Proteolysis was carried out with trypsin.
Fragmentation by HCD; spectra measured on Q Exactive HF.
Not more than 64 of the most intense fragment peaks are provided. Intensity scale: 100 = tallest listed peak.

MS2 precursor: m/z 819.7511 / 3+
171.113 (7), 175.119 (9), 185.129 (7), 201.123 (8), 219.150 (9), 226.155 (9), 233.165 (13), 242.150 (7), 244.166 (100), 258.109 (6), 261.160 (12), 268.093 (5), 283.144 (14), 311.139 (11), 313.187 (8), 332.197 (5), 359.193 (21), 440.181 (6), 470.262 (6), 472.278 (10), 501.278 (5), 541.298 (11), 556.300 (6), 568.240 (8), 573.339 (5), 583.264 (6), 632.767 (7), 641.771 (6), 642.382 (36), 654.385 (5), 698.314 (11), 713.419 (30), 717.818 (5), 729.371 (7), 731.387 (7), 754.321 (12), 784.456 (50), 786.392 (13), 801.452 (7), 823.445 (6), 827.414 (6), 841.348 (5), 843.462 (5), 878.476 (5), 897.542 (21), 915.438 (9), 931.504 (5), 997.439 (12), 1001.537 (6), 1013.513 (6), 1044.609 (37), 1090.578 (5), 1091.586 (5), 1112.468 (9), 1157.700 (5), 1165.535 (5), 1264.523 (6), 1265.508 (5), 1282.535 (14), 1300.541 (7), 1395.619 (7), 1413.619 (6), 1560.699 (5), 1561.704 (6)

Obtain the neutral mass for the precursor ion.
Evaluating 3 × (m/z − 1.00728) gives 2456.231 Da.

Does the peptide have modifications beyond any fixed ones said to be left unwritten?
No, none to report.

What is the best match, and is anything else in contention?
  YFEQWSGVDSTIFIAAGILDPK, 0.99

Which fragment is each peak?
244.166 → y2
359.193 → y3
472.278 → y4
642.382 → y6
713.419 → y7
784.456 → y8
897.542 → y9
1044.609 → y10
1157.700 → y11
311.139 → b2
440.181 → b3
568.240 → b4
754.321 → b5
841.348 → b6
997.439 → b8
1112.468 → b9
1300.541 → b11
1560.699 → b13
226.155 → y2-H2O
843.462 → y17-H2O^2+
1282.535 → b11-H2O
1395.619 → b12-H2O
283.144 → a2
171.113 → int GI
185.129 → int IA
233.165 → int IF-CO
242.150 → int AGI
258.109 → int EQ
261.160 → int IF
313.187 → int IAAG
332.197 → int FIA
1561.704 → b13 isotope